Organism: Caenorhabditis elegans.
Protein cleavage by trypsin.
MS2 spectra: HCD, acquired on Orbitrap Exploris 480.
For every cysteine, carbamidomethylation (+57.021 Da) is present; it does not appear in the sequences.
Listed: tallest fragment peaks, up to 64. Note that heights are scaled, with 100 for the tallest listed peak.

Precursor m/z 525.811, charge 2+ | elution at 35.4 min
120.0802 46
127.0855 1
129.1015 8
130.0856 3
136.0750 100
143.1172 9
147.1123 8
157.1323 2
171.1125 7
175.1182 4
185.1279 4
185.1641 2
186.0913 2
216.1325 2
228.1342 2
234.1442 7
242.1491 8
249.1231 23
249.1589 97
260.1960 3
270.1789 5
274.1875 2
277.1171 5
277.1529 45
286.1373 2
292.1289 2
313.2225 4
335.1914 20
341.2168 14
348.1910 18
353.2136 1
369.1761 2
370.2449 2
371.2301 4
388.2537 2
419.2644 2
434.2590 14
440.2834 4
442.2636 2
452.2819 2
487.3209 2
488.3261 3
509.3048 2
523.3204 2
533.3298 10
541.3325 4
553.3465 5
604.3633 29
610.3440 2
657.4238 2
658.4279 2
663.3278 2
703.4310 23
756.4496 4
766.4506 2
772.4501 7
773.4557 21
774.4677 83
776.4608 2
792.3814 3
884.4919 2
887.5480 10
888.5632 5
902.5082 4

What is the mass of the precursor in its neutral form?
Result 1049.607 Da; calc: (m/z − 1.00728) × 2.

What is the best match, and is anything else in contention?
YLAVAVVTSK
How sure: 0.99

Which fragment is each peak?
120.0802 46 n/a
127.0855 1 n/a
129.1015 8 y1-H2O+
130.0856 3 y1-NH3+
136.0750 100 imm Y
143.1172 9 internal AV-CO
147.1123 8 y1+
157.1323 2 internal LA-CO
171.1125 7 internal AV
175.1182 4 n/a
185.1279 4 internal LA
185.1641 2 n/a
186.0913 2 n/a
216.1325 2 y2-H2O+
228.1342 2 n/a
234.1442 7 y2+
242.1491 8 internal AVA
249.1231 23 n/a
249.1589 97 a2+
260.1960 3 n/a
270.1789 5 internal VAV
274.1875 2 n/a
277.1171 5 n/a
277.1529 45 b2+
286.1373 2 n/a
292.1289 2 n/a
313.2225 4 n/a
335.1914 20 y3+
341.2168 14 internal AVAV
348.1910 18 b3+
353.2136 1 n/a
369.1761 2 n/a
370.2449 2 n/a
371.2301 4 internal AVVT
388.2537 2 n/a
419.2644 2 n/a
434.2590 14 y4+
440.2834 4 n/a
442.2636 2 n/a
452.2819 2 n/a
487.3209 2 n/a
488.3261 3 n/a
509.3048 2 n/a
523.3204 2 n/a
533.3298 10 y5+
541.3325 4 n/a
553.3465 5 n/a
604.3633 29 y6+
610.3440 2 n/a
657.4238 2 n/a
658.4279 2 n/a
663.3278 2 n/a
703.4310 23 y7+
756.4496 4 n/a
766.4506 2 n/a
772.4501 7 n/a
773.4557 21 n/a
774.4677 83 y8+
776.4608 2 n/a
792.3814 3 n/a
884.4919 2 n/a
887.5480 10 y9+
888.5632 5 n/a
902.5082 4 n/a